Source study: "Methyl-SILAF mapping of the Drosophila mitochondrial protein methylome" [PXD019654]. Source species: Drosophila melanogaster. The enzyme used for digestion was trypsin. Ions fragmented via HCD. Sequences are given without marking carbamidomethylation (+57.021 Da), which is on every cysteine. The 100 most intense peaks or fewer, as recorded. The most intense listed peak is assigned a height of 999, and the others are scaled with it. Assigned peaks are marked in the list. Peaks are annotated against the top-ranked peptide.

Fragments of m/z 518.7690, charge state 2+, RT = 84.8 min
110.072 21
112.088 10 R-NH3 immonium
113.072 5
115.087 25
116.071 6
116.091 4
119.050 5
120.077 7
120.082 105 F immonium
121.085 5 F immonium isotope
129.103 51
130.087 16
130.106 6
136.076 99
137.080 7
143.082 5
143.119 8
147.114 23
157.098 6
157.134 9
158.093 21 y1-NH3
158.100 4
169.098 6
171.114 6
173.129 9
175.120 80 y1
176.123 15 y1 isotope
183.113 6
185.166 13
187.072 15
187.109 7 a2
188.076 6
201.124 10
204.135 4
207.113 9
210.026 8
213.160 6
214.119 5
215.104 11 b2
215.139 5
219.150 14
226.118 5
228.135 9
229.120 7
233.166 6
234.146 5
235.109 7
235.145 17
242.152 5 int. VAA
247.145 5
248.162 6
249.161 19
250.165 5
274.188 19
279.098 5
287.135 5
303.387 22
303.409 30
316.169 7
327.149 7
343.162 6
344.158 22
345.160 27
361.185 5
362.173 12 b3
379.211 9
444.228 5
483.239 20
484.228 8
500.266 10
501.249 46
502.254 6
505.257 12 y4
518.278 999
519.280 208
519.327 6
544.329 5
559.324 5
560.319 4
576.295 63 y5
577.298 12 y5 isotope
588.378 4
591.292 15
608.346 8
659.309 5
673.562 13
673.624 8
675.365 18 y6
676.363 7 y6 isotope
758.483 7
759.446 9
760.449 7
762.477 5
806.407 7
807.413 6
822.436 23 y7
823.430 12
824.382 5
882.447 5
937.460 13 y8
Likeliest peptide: VDFVAAQMR
Chance of being right: 99%
Mods: none; Chemical formula: C45H73N13O13S; Calculated monoisotopic mass: 1035.5172 Da; Mass error: +6.1 ppm; Intensity explained: 16%; Bonds covered: 6 of 8; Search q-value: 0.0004; From protein: asparagine--tRNA ligase (AsnRS-m, Q7JZR5); Residues: 131-139; Organism: Drosophila melanogaster; Measured neutral mass: 1035.523 Da